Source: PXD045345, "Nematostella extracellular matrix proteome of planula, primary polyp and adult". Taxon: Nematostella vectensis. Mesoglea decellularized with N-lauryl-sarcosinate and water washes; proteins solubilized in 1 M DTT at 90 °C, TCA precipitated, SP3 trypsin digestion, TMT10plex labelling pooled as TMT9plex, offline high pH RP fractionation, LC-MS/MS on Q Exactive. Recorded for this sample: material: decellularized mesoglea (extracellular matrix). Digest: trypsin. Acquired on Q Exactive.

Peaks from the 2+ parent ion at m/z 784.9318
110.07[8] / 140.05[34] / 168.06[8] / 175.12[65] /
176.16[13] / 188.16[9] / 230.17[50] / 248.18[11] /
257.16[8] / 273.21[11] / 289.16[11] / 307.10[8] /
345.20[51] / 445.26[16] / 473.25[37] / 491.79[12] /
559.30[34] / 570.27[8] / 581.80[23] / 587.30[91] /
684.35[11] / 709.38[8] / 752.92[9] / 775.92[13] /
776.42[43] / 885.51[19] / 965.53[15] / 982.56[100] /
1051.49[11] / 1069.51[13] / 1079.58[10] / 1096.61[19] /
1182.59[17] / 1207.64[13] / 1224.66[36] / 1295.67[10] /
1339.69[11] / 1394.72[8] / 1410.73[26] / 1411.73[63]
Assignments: 175.12: y1 +R | 885.51: y8 | 982.56: y9 +P | 491.79: y9 2+ | 1096.61: y10 +N | 1224.66: y11 +Q | 345.20: b1 +[+229.1629]-D | 473.25: b2 +Q | 587.30: b3 +N | 684.35: b4 +P | 1069.51: b8 | 1182.59: b9 +L | 1295.67: b10 +I | 257.16: y2-NH3 | 965.53: y9-NH3 | 1079.58: y10-NH3 | 1207.64: y11-NH3 | 570.27: b3-NH3 | 1051.49: b8-H2O | 445.26: a2 | 559.30: a3 | 775.92: p-H2O 2+ | 776.42: p-NH3 2+ | 230.17: cleaved tag
Peptide call: [+229.1629]-DQNPPNSSLIVR (confident, 99%)
Formula: C64[13C]4H114N19[15N]O22
Intensity explained: 73%
Cleavages seen: 8 of 11
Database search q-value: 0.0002
Protein match: Serine/arginine-rich splicing factor 2 (NEMVEDRAFT_v1g244349, A7SCR4)
Protein positions: 471-482
Organism: Nematostella vectensis
Precursor neutral mass: 1567.849 Da
Residues the ladder does not order: P5-S8